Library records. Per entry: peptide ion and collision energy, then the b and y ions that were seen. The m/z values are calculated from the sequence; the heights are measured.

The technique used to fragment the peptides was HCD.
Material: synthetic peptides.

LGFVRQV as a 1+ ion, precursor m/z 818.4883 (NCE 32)
246.145 13 y2
318.181 74 b3
402.246 13 y3
417.250 16 b4
501.314 8 y4
573.351 100 b5
701.409 24 b6

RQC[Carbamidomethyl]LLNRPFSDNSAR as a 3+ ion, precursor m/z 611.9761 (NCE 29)
447.231 67 y4
471.259 67 b7 2+
694.349 100 b11 2+
830.405 33 b14 2+
893.411 67 y8

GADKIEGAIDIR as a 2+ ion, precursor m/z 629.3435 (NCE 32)
129.066 3 b2
175.119 11 y1
244.093 4 b3
288.203 100 y2
372.188 12 b4
403.230 4 y3
485.272 27 b5
507.801 7 y9 2+
516.314 3 y4
565.314 4 y10 2+
587.351 4 y5
614.314 11 b6
644.373 35 y6
742.373 4 b8
773.415 78 y7
855.457 2 b9
886.499 53 y8
970.484 15 b10
1014.594 3 y9

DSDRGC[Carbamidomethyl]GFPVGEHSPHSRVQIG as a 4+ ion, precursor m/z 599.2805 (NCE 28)
203.066 2 b2
374.638 7 b7 2+
447.251 2 y8 2+
448.172 9 b8 2+
490.767 1 y9 2+
496.698 5 b9 2+
500.595 66 y14 3+
549.618 3 y15 3+
559.297 5 y10 2+
623.818 2 y11 2+
652.329 34 y12 2+
659.383 3 y6
691.246 3 b6
701.863 17 y13 2+
731.352 2 y20 3+
748.268 27 b7
750.389 100 y14 2+
760.363 1 y21 3+
823.924 1 y15 2+
893.495 8 y8
895.336 28 b8
980.527 3 y9
1117.586 1 y10